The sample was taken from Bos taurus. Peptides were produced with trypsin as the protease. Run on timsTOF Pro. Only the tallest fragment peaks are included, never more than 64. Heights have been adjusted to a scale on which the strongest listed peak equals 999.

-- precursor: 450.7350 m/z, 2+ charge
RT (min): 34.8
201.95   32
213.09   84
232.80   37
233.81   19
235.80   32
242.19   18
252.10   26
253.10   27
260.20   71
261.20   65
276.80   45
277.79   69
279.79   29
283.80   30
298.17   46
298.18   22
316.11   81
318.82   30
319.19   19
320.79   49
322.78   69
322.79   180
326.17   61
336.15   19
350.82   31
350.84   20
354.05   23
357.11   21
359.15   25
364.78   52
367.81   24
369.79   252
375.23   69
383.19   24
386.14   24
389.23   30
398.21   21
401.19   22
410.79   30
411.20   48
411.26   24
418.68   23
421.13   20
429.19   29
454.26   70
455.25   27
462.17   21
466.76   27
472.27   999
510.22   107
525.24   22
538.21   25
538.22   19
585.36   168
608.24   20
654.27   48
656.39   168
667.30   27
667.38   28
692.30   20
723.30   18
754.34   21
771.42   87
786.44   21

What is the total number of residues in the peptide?
It has 8 residues.

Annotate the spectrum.
y2 +LK 260.20; y3 +D 375.23; y4 +P 472.27; y5 +L 585.36; y6 +A 656.39; y7 +D 771.42; b3 +EDA 316.11; b4 +L 429.19; y2-H2O 242.19; y4-H2O 454.26; y4-NH3 455.25; b4-H2O 411.20; internal PD 213.09; internal LPD 326.17

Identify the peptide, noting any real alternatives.
  EDALPDLK (0.99)

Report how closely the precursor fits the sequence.
The error is -5.1 ppm, given a calculated m/z of 450.7373.

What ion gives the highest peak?
At m/z 472.27: y4, corresponding to the last 4 residues (PDLK), charge 1+.

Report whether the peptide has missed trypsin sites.
Missed cleavages: none.

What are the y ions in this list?
y2, y3, y4, y5, y6 and y7.